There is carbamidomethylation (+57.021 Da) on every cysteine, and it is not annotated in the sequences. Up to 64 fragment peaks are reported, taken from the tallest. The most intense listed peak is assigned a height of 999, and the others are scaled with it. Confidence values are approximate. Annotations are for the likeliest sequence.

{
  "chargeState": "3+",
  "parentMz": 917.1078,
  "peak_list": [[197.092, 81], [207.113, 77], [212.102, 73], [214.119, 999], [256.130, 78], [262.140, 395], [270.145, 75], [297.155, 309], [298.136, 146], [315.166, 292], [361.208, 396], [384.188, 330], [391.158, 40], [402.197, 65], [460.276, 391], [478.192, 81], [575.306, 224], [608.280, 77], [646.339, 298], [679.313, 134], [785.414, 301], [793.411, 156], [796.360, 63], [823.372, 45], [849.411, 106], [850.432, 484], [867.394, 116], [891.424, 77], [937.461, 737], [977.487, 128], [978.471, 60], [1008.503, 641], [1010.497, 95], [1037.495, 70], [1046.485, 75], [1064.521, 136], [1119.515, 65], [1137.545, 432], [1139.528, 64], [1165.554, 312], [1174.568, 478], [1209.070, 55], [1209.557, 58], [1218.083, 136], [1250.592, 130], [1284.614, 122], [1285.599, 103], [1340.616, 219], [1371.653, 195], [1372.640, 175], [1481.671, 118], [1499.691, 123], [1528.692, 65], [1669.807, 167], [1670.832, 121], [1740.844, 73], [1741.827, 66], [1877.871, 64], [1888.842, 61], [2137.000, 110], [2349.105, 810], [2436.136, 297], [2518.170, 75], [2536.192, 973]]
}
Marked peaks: 214.12 = b2, 2536.19 = y25, 937.46 = y9, 1008.50 = y10, 850.43 = y8, 1174.57 = y23²⁺, 1137.55 = b12, 361.21 = y3, 262.14 = y2, 460.28 = y4, 384.19 = b4-H2O, 1165.55 = y23-H2O²⁺, 297.16 = b3-H2O, 646.34 = y6, 315.17 = b3, 575.31 = y5, 1371.65 = y13, 1669.81 = y16, 793.41 = y7, 298.14 = b3-NH3, 1218.08 = y24²⁺, 1250.59 = b13, 1499.69 = y14, 1284.61 = y12, 1481.67 = y14-H2O, 2137.00 = y21, 197.09 = b2-NH3, 608.28 = internal PNGTTH, 2518.17 = y25-H2O, 1740.84 = y17, 212.10 = internal PN, 1741.83 = b17, 402.20 = b4, 1119.52 = b12-H2O, 1209.56 = y24-NH3²⁺, 1209.07 = y24-H2O²⁺, 391.16 = internal GFAD
Interpretation: NVTSPNGTTHAGLQSFEASGFADVVDK (prob. 0.99)
Chemical formula: C118H181N33O43; Precursor error: +0.9 ppm; Share of listed intensity explained: 73%; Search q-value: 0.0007

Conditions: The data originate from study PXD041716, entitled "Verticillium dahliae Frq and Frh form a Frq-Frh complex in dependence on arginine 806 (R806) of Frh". Derived from Verticillium dahliae JR2. Experimental condition: strain: JR2; material: mycelium; medium: simulated xylem medium; time: 2 days; extract: GFP pull-down eluate. Protease: trypsin. Tandem mass spectra were obtained on Q Exactive HF. The software merged each recognised isotope cluster into one peak at charge 1.